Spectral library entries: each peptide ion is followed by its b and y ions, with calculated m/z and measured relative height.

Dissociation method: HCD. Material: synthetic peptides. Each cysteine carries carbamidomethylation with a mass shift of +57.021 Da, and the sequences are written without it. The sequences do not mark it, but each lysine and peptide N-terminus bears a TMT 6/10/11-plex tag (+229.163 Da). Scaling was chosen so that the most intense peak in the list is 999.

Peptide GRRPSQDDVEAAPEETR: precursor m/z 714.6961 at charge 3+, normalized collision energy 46
175.119	899	y1
276.167	999	y2
300.201	50	b3 2+
387.193	50	y7 2+
405.209	300	y3
443.293	200	b2
456.272	150	b6 2+
513.786	430	b7 2+
534.252	100	y4
571.299	649	b8 2+
620.833	70	b9 2+
631.305	400	y5
685.355	340	b10 2+
702.342	140	y6
720.873	190	b11 2+
756.392	80	b12 2+
773.379	350	y7
902.421	140	y8
984.485	80	b16 2+
1001.490	250	y9
1116.517	120	y10

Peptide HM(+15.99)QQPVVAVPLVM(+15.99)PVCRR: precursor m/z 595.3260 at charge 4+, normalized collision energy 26
257.636	23	b2 2+
321.665	159	b3 2+
367.229	102	b1
381.876	23	y9 3+
385.694	999	b4 2+
434.221	102	b5 2+
483.755	295	b6 2+
514.265	57	b2
533.289	148	b7 2+
536.974	170	y14 3+
568.808	182	b8 2+
572.310	477	y9 2+
618.342	34	b9 2+
621.844	136	y10 2+
622.346	57	y16 3+
642.323	102	b3
657.363	340	y11 2+
671.358	11	y17 3+
706.897	601	y12 2+
756.431	114	y13 2+
770.382	204	b4
804.957	931	y14 2+
868.987	34	y15 2+

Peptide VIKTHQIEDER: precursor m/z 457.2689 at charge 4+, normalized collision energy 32
175.119	170	y1
304.162	729	y2
329.239	50	b1
331.161	10	y5 2+
346.567	70	b5 3+
389.253	470	b6 3+
395.190	10	y6 2+
400.294	190	b3 2+
419.188	140	y3
426.948	30	b7 3+
442.323	60	b2
450.818	619	b4 2+
463.720	20	y7 2+
469.962	40	b8 3+
508.305	150	b9 3+
519.347	999	b5 2+
548.231	400	y4
551.319	30	b10 3+
583.377	160	b6 2+
661.315	430	y5
789.374	130	y6
900.628	10	b4

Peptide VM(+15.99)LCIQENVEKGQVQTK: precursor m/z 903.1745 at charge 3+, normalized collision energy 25
329.239	666	b1
376.276	363	y1
476.274	212	b2
477.323	363	y2
589.358	182	b3
605.382	605	y3
623.898	908	y7 2+
688.419	333	y8 2+
704.450	454	y4
737.953	242	y9 2+
749.389	182	b4
794.975	424	y10 2+
859.496	515	y11 2+
889.530	515	y6
909.997	999	b11 2+
923.525	484	y12 2+
980.067	182	y13 2+
1052.071	424	b14 2+
1116.100	303	b15 2+
1116.625	333	y15 2+
1190.142	394	y16 2+

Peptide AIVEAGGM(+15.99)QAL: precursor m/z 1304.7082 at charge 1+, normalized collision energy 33
301.207	360	b1
331.198	20	y3
414.291	599	b2
478.233	10	y4
513.360	539	b3
642.402	999	b4
663.313	20	y7
713.440	619	b5
770.461	300	b6
792.356	10	y8
827.482	400	b7
891.424	10	y9
974.518	110	b8
1102.576	110	b9
1173.614	110	b10

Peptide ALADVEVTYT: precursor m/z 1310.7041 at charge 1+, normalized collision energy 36
301.207	290	b1
414.291	240	b2
485.328	140	b3
600.355	999	b4
699.424	210	b5
828.466	370	b6
927.535	70	b7
1028.583	20	b8

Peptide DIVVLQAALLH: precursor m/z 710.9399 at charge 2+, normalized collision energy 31
156.077	999	y1
269.161	420	y2
345.197	40	b1
382.245	110	y3
453.282	60	y4
458.281	60	b2
524.319	40	y5
557.350	100	b3
652.378	20	y6
656.418	260	b4
765.462	20	y7
769.502	160	b5
864.530	20	y8
897.561	140	b6
963.599	10	y9
968.598	170	b7
1039.635	360	b8
1152.719	330	b9
1265.803	180	b10

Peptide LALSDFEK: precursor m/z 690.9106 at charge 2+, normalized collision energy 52
343.254	999	b1
376.276	210	y1
414.291	500	b2
505.318	50	y2
527.375	90	b3
614.407	30	b4
652.387	50	y3
729.434	100	b5

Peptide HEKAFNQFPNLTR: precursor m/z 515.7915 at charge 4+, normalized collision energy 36
175.119	110	y1
248.639	20	b2 2+
276.167	30	y2
285.181	90	b3 3+
300.677	110	y5 2+
308.860	110	b4 3+
357.883	40	b5 3+
367.229	50	b1
389.251	50	y3
395.898	240	b6 3+
427.268	120	b3 2+
438.584	100	b7 3+
462.787	220	b4 2+
496.272	30	b2
503.294	130	y4
536.321	210	b5 2+
593.343	539	b6 2+
600.346	999	y5
657.372	440	b7 2+
730.906	20	b8 2+
747.415	80	y6
875.473	20	y7